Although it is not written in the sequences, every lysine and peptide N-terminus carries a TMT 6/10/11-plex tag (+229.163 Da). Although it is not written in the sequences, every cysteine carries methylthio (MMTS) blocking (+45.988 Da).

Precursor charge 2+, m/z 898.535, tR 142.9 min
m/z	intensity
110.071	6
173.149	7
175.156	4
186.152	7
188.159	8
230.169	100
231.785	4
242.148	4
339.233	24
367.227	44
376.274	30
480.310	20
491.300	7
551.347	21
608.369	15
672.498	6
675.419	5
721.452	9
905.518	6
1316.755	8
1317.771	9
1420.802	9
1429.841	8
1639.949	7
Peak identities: 376.274 y1+, 491.300 y2+, 675.419 y4+, 905.518 y6+, 1316.755 y11+, 1429.841 y12+, 367.227 b1+, 480.310 b2+, 551.347 b3+, 608.369 b4+, 721.452 b5+, 1420.802 b12+, 339.233 a1+, 242.148 internal LAG, 110.071 H immonium, 230.169 tag ion
Top hit: HLAGLGLTEAIDK, probability 0.99
Modifications: only the fixed ones
Molecular formula: C75[13C]8H140N18[15N]2O23
Intensity explained: 86%
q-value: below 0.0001

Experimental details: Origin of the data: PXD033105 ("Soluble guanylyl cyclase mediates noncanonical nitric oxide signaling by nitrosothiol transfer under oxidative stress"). The study covers Mus musculus and Rattus norvegicus. Protein cleavage by trypsin. Mass spectrometer: Q Exactive HF.